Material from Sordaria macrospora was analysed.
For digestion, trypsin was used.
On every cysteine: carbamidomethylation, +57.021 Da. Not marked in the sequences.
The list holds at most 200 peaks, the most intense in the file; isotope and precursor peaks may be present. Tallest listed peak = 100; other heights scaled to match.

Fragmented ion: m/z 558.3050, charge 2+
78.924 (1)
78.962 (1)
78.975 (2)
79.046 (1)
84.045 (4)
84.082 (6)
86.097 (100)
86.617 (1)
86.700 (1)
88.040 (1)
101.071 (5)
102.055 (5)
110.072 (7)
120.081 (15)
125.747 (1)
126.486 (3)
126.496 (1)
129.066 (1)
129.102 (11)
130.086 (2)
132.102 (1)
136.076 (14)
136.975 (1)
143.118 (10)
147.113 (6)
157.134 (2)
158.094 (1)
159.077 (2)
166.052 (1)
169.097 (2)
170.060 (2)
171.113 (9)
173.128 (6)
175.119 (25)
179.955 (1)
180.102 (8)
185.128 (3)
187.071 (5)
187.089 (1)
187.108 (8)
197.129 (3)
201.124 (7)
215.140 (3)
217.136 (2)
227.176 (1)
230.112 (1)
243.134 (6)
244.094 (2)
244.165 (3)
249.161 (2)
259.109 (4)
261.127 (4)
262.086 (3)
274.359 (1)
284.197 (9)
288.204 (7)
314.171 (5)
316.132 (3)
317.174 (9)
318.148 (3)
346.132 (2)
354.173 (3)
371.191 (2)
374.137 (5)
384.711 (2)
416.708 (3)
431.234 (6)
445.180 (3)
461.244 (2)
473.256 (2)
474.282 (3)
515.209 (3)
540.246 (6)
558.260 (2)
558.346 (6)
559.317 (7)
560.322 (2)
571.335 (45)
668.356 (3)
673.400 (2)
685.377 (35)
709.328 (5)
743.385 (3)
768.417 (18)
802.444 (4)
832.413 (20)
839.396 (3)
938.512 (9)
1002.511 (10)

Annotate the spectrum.
- y1 +R, 175.119
- y2 +L, 288.204
- y3 +W, 474.282
- y4 +P, 571.335
- y5 +N, 685.377
- y6 +M[Oxidation], 832.413
- y6++, 416.708
- y7++ +L, 473.256
- y8 +G, 1002.511
- b2 +LG, 171.113
- b3 +L, 284.197
- b4 +M[Oxidation], 431.234
- y1-NH3, 158.094
- y5-NH3, 668.356
- y6-CH4SO, 768.417
- y6-CH4SO++, 384.711
- a2, 143.118
- internal-LM[Oxidation], 261.127
- internal-M[Oxidation]N, 262.086
- internal-GLM[Oxidation], 318.148
- L/I immonium, 86.097

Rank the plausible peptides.
#1 LGLM[Oxidation]NPWLR	0.99